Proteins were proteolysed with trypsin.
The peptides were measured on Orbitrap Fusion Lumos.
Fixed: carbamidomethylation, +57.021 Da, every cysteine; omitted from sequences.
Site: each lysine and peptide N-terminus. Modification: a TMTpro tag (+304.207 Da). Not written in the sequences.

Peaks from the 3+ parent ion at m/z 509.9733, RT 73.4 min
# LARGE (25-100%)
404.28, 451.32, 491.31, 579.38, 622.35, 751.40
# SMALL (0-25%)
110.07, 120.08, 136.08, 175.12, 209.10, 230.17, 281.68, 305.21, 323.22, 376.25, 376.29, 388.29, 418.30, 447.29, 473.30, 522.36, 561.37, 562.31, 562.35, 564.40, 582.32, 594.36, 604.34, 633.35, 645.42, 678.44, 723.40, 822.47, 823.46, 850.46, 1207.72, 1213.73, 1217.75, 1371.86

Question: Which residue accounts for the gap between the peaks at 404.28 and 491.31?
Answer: Between the peaks lies a gap of 87.03, matching serine (S), for which the residue mass is 87.03.

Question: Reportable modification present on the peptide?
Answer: No, nothing to report.

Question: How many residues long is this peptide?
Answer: 8 amino acid residues.

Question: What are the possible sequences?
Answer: VSMEVVQK [near certain]

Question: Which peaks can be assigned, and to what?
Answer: 751.40 b4, 451.32 y1, 622.35 b3, 579.38 y2, 491.31 b2, 404.28 b1, 850.46 b5, 562.35 y2-NH3, 305.21 tag ion, 723.40 a4, 561.37 y2-H2O, 678.44 y3, 473.30 b2-H2O, 594.36 a3, 376.29 a1, 604.34 b3-H2O, 281.68 y2-NH3 2+, 822.47 a5